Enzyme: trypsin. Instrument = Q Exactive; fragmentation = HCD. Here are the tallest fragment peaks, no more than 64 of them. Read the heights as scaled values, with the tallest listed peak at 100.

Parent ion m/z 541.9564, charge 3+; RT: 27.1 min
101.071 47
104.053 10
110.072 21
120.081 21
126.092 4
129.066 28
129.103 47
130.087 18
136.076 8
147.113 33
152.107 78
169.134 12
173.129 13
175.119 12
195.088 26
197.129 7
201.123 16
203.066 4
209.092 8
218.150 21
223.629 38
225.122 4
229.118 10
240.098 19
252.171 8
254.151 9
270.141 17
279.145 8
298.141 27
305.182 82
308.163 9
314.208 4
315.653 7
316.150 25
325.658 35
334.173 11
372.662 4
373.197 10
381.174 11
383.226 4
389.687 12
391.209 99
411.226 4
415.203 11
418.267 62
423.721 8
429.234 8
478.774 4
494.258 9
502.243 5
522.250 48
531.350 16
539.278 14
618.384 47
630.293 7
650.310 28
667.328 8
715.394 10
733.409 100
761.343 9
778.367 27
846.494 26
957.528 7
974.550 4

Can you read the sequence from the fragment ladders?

Given a precursor m/z of 541.9564 and a charge of 3+, the neutral mass equals 1622.847 Da.

y series (read from the C-terminus; start 19.018, water plus a proton):
y1 147.113: +128.095 = K
y2 218.150: +71.037 = A
y3 305.182: +87.032 = S
y4 418.267: +113.085 = L/I
y5 531.350: +113.083 = L/I
y6 618.384: +87.034 = S
y7 733.409: +115.025 = D
y8 846.494: +113.085 = L/I
y9 974.550: +128.056 = Q
Spacing between the final y ion and MH+: 649.30 = an unresolved gap

The b series is read from the N-terminus and starts from a proton (1.007):
b2 195.088: +194.081 = a gap consistent with G + H
b? 391.209: +196.121 = a gap consistent with P + V
b? 522.250: +131.041 = M
b? 650.310: +128.060 = Q
b? 778.367: +128.057 = Q

Result: [194.081 Da][196.121 Da]MQQLDSLLSAK, incomplete where a mass is shown. Leu and Ile weigh the same, so both are written L.

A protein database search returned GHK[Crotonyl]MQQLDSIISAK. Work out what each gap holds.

GH accounts for the 194.081 gap (calc. 194.080).
K[Crotonyl] accounts for the 196.121 gap (calc. 196.121).
Whole peptide: calculated 1622.845 Da, measured 1622.847.

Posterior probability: 99%
Fragment ions: 101.071 is imm(Q), 104.053 is imm(M), 110.072 is imm(H), 129.103 is y1-H2O, 130.087 is y1-NH3, 147.113 is y1, 195.088 is b2, 201.123 is y2-NH3, 203.066 is internal DS, 218.150 is y2, 229.118 is internal LD, 298.141 is internal LDS-H2O, 305.182 is y3, 314.208 is internal SII, 316.150 is internal LDS, 325.658 is b5++, 373.197 is b3-H2O, 381.174 is b6-NH3++, 389.687 is b6++, 391.209 is b3, 418.267 is y4, 429.234 is internal LDSI, 478.774 is y9-H2O++, 494.258 is a4, 522.250 is b4, 531.350 is y5, 618.384 is y6, 650.310 is b5, 715.394 is y12++, 733.409 is y7, 761.343 is b6-NH3, 778.367 is b6, 846.494 is y8, 957.528 is y9-NH3, 974.550 is y9